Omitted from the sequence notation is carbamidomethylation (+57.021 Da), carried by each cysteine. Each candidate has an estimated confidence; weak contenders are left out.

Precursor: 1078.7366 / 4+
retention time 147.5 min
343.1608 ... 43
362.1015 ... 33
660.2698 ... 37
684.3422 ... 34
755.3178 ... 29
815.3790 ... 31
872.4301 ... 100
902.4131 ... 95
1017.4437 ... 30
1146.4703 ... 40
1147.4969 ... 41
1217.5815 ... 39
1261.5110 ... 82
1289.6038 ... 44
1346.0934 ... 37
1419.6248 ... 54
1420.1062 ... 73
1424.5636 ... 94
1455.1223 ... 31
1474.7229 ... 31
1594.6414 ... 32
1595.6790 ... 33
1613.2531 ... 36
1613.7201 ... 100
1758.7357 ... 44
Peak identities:
b3 343.1608
internal-DMD 362.1015
b6 660.2698
y6 684.3422
y7 815.3790
y8 902.4131
y9 1017.4437
y10 1146.4703
y11 1261.5110
y24++ 1346.0934
y25++ 1419.6248
y12 1424.5636
y29++ 1613.2531
Top candidate: NLDMDALGASVGMQAFANNIIEHAAYAVYDEDSMSHDVAR
Conf.: fairly high
Close rivals: n/a
Modified residues: none; Calculated mass: 4310.9307 Da; Matched intensity: 52%; Cleavages seen: 12 of 39; Source protein: Cyclic-di-AMP phosphodiesterase (IGS65_007480, A0AAX1K1C2); Organism: Streptococcus mutans; Stretches of unproven order: N1-D3, M4-A6, L7-V11, G12-A15, A17-V28, S35-R40

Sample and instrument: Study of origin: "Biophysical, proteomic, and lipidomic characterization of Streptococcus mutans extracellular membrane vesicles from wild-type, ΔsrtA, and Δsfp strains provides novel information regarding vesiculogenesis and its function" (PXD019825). The material is from Streptococcus mutans serotype C. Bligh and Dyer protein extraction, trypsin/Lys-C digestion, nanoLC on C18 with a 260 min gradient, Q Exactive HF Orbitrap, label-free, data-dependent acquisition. Sample conditions: material: cytoplasmic membrane; medium: Terleckyj defined medium; genotype: sfp deletion. Enzyme: trypsin. Spectra were acquired on Q Exactive HF.